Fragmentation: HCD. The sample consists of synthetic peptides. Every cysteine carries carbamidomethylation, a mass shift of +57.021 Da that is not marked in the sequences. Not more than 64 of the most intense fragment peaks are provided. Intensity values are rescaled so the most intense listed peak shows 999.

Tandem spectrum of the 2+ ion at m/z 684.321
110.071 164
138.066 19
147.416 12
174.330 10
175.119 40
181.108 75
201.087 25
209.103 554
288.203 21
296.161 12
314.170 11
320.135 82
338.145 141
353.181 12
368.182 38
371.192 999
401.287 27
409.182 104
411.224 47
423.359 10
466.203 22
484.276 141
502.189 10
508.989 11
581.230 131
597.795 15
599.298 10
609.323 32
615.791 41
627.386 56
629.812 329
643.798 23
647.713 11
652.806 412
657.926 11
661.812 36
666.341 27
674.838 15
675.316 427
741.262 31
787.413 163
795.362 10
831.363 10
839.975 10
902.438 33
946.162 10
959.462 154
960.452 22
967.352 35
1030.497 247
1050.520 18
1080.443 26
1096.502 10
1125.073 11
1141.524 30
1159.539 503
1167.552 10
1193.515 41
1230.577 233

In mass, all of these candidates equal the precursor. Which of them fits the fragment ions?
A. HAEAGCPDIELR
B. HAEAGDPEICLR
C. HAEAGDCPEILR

Option C.

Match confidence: very high, 99%
Fragment matches:
209.103,b2
1159.539,y10
675.316,prec-H2O^2
1030.497,y9
1230.577,y11
110.071,H immonium
787.413,y6
959.462,y8
338.145,b3
581.230,b6
409.182,b4
320.135,b3-H2O
181.108,a2
627.386,y5
1193.515,b11
615.791,y11^2
175.119,y1
967.352,b9
902.438,y7
741.262,b7
1141.524,y10-H2O
401.287,y3
1080.443,b10
201.087,AE internal
466.203,b5
288.203,y2